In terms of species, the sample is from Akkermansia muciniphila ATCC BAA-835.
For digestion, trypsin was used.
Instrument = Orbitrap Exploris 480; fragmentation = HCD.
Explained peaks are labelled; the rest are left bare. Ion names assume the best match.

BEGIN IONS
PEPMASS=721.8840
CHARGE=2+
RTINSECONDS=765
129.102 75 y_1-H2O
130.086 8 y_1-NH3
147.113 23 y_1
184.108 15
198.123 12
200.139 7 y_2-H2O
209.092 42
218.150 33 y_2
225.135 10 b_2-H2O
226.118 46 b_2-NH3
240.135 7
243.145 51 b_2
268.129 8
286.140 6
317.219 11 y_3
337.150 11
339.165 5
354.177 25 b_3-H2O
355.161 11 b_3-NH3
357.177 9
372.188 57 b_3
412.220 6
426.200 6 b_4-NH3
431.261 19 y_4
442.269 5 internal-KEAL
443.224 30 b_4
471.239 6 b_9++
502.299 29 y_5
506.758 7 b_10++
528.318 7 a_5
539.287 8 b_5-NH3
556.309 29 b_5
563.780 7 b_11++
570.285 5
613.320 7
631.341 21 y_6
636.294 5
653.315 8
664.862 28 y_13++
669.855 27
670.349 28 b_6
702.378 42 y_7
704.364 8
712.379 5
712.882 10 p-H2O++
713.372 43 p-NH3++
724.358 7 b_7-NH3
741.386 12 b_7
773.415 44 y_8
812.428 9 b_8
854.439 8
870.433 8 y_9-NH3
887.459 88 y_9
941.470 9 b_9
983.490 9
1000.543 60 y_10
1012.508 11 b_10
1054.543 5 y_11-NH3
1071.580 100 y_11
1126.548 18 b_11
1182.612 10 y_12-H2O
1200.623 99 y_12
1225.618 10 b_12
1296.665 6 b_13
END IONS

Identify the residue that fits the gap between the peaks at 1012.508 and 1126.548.
The observed gap, 114.040, agrees with the residue mass of asparagine (N), 114.043.

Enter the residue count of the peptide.
Residues: 14.

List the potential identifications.
NKEALNAAEANVAK
Certainty: 0.99

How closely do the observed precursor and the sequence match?
The theoretical value, m/z 721.8835, yields a relative error of +0.7 ppm.

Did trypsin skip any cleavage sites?
Total missed: 1 (after K2).

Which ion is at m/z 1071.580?
Peak m/z 1071.580 -> y_11: the last 11 residues (ALNAAEANVAK), charge 1+.

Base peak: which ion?
The ion y_11 gives the peak at m/z 1071.580; it corresponds to the last 11 residues (ALNAAEANVAK), charge 1+.